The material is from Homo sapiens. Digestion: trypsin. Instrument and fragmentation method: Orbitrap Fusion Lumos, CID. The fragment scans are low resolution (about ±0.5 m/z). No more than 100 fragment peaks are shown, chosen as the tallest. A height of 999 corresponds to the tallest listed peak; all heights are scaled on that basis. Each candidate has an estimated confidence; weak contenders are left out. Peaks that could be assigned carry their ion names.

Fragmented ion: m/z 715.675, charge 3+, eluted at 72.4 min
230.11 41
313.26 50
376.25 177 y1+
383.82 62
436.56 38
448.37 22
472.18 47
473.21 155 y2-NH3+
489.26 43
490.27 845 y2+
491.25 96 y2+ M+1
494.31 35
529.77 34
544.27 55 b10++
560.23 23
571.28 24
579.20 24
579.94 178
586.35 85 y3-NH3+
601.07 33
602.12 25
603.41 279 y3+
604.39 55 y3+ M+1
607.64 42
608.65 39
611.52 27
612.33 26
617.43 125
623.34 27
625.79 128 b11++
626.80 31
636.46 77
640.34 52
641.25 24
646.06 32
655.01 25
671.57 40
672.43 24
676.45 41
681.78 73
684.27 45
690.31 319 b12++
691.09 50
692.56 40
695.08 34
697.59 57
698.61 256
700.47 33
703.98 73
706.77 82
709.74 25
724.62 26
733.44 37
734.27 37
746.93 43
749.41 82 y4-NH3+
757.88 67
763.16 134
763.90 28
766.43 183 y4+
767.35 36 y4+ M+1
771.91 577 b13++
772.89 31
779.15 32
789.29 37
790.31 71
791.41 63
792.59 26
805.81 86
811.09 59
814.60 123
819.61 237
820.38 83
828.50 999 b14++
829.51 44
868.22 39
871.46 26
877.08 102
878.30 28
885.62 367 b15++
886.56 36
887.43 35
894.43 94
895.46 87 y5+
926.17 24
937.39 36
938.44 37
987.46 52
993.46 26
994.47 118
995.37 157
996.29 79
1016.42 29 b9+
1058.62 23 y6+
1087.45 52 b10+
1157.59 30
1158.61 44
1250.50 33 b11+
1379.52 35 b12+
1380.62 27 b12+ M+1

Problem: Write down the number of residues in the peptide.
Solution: 16 residues long.

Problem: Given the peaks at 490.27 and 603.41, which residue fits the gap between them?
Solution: The gap equals 113.14 and corresponds to leucine or isoleucine (L/I), which has a residue mass of 113.08.

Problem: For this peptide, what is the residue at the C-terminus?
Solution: Lysine (K)

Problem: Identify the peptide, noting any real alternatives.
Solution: NYHSGNDVEAYEYLNK(tmt) - 0.99

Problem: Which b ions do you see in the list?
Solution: b9, b10, b11, b12, b13, b14 and b15.